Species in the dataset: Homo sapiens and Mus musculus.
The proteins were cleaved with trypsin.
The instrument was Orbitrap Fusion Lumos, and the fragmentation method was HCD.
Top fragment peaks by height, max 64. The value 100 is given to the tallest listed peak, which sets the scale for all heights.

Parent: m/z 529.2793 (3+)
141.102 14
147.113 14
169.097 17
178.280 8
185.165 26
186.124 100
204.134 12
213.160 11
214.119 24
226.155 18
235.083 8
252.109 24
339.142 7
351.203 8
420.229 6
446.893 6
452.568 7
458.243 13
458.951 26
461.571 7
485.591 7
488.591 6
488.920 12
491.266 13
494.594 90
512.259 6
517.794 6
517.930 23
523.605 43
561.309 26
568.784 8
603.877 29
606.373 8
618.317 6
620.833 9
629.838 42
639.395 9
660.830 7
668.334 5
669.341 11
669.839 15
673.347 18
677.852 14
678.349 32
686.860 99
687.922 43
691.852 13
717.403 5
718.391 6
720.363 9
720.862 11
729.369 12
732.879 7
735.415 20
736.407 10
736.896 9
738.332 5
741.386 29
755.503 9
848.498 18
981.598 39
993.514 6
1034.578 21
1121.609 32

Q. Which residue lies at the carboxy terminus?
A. Lysine [K].

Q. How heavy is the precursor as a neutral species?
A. Mass (neutral) 1584.816 Da, computed as (m/z − 1.00728) × 3.

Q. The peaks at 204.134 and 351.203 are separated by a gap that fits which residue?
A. The gap comes to 147.069. The residue that fits is phenylalanine (F), residue mass 147.068.

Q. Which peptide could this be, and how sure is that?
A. {"NVNHSWIERVFGK": "confident"}

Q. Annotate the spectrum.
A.
186.124: a2
686.860: y11 2+
523.605: parent-NH3 3+
629.838: y10 2+
678.349: y11-NH3 2+
1121.609: y9
561.309: y9 2+
252.109: NH internal
214.119: b2
1034.578: y8
735.415: y6
848.498: y7
147.113: y1
677.852: y11-H2O 2+
691.852: b11 2+
458.243: y11 3+
491.266: y12 3+
204.134: y2
720.862: b12 2+ iso1
620.833: y10-H2O 2+
720.363: b12 2+
568.784: b9 2+
351.203: y3
606.373: y5
339.142: NHS internal
618.317: b10 2+
517.794: y8 2+
718.391: y6-NH3
420.229: y10 3+
717.403: y6-H2O
738.332: b6